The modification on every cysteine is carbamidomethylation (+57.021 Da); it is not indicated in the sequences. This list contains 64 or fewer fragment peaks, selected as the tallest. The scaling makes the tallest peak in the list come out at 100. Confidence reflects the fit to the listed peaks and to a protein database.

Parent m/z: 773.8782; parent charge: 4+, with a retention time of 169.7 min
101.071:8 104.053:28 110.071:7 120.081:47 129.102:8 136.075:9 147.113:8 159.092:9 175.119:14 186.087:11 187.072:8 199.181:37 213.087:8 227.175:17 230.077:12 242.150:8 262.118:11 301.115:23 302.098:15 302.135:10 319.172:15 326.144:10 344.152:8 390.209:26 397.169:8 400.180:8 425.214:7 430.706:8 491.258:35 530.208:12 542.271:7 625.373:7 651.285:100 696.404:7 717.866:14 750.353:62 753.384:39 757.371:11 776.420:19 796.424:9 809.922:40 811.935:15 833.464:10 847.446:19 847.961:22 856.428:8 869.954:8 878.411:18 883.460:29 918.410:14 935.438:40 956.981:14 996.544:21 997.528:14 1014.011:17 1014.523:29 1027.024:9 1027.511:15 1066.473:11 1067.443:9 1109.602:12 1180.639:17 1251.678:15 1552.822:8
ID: DADLDKVVELAHQALFFNMGQVCTAGSR, secure
Molecular formula: C133H210N38O43S2
Calculated monoisotopic mass: 3091.4855 Da
Precursor error: -0.6 ppm
Observed mass: 3091.484 Da
Peaks accounted for:
ion	m/z
y(1)	175.119
y(3)	319.172
y(4)	390.209
y(5)	491.258
y(6)	651.285
y(6)(2+)	326.144
y(7)	750.353
y(8)	878.411
y(9)	935.438
y(10)	1066.473
b(2)	187.072
b(3)	302.098
b(5)	530.208
b(7)	757.371
b(8)	856.428
b(13)(2+)	717.866
b(14)(2+)	753.384
b(15)(2+)	809.922
b(16)(2+)	883.460
b(17)(2+)	956.981
b(18)(2+)	1014.011
y(8)-H2O(2+)	430.706
y(9)-NH3	918.410
b(4)-H2O	397.169
int GQ	186.087
int FN	262.118
immonium Q	101.071
immonium M	104.053
immonium H	110.071
immonium F	120.081

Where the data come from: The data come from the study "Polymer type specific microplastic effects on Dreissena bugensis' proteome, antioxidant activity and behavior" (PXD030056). The sample material stems from Dreissena rostriformis bugensis. Sample conditions: material: digestive gland. Digest: trypsin. Mass spectrometer: Q Exactive HF-X.